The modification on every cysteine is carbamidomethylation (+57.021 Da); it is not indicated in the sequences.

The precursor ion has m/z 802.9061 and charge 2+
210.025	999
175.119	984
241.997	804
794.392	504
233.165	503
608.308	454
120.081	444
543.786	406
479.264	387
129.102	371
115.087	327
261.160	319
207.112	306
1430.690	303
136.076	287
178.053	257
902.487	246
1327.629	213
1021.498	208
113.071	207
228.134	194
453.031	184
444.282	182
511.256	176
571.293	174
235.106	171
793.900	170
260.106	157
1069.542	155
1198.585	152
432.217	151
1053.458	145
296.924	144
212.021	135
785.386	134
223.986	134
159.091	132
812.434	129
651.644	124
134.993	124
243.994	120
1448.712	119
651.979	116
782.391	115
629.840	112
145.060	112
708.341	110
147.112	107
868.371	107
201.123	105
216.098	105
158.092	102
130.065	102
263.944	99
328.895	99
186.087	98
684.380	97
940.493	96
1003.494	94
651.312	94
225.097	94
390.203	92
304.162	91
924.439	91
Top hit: FLEEEQQLRQER (secure, 99%)
Elemental formula: C68H109N21O24
Monoisotopic mass: 1603.7954 Da
Explained intensity: 42%
Bond coverage: 7 of 11
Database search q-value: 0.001
Observed mass: 1603.798 Da
Marked peaks:
- 120.081: immonium F
- 158.092: y1-17
- 175.119: y1
- 233.165: a2
- 261.160: b2
- 304.162: y2
- 390.203: b3
- 432.217: y3
- 479.264: y7^2
- 543.786: y8^2
- 571.293: y4-17
- 608.308: y9^2
- 684.380: y5-17
- 793.900: prec-18^2
- 794.392: prec-17^2
- 812.434: y6-17
- 940.493: y7-17
- 1069.542: y8-17
- 1198.585: y9-17
- 1327.629: y10-17
- 1430.690: b11

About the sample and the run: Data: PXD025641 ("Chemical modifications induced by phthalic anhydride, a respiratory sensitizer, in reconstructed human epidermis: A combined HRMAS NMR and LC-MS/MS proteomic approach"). The biological source of the sample is Homo sapiens. Experimental condition: material: reconstructed human epidermis. Digest: trypsin. For these measurements the instrument was Q Exactive HF.